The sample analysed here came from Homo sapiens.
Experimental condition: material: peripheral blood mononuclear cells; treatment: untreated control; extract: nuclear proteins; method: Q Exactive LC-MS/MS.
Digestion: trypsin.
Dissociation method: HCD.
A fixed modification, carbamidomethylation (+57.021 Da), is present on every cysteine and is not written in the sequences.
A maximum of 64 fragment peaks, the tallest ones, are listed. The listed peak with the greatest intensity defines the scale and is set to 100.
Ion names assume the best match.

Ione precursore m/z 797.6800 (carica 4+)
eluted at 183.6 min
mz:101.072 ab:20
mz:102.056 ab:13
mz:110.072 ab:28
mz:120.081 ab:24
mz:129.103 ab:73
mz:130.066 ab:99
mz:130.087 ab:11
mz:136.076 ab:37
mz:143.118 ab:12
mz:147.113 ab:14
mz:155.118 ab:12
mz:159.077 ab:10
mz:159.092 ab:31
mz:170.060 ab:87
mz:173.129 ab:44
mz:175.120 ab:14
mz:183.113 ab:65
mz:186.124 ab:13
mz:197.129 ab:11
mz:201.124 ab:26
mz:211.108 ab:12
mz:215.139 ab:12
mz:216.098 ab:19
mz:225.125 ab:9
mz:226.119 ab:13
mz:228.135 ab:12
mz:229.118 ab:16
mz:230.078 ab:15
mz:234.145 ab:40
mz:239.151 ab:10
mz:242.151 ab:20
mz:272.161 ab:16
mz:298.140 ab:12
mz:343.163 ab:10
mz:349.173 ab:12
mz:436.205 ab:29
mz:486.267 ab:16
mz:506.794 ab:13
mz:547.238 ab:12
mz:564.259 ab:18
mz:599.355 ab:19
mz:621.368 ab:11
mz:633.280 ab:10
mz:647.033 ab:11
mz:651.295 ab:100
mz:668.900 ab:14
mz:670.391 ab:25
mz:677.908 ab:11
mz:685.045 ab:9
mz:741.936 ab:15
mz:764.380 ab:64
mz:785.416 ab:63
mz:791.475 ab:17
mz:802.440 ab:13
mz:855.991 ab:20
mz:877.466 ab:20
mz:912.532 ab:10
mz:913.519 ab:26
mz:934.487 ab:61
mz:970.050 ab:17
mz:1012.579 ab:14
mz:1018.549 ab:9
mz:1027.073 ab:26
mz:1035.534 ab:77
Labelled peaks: 147.113 y1, 234.145 y2, 349.173 y3, 436.205 y4, 564.259 y5, 651.295 y6, 764.380 y7, 877.466 y8, 934.487 y9, 1035.534 y10, 486.267 b4, 599.355 b5, 670.391 b6, 785.416 b7, 913.519 b8, 1012.579 b9, 506.794 b9++, 621.368 b11++, 677.908 b12++, 741.936 b13++, 791.475 b14++, 855.991 b15++, 912.532 b16++, 970.050 b17++, 647.033 b17+++, 129.103 y1-H2O, 130.087 y1-NH3, 547.238 y5-NH3, 633.280 y6-H2O, 239.151 b2-NH3, 668.900 b12-H2O++, 1018.549 b18-H2O++, 159.077 internal TG, 173.129 internal VT-CO, 183.113 internal VT-H2O, 201.124 internal VT, 211.108 internal VE-H2O, 216.098 internal SQ, 228.135 internal QV, 229.118 internal VE, 242.151 internal LQ, 272.161 internal TGL, 101.072 Q immonium, 102.056 E immonium
Proposed sequence: VRTELADKVTKLQVELDN[+0.9840]VTGLLSQSDSK (low); or VRTELADKVTKLQVELDNVTGLLSQSDSK at M+1 (low)
The 1 Da shift has two readings: isotope or deamidation.
Protein match: Myosin-9 (MYH9, P35579) | Position in protein: 1267-1295 | Measured neutral mass: 3186.691 Da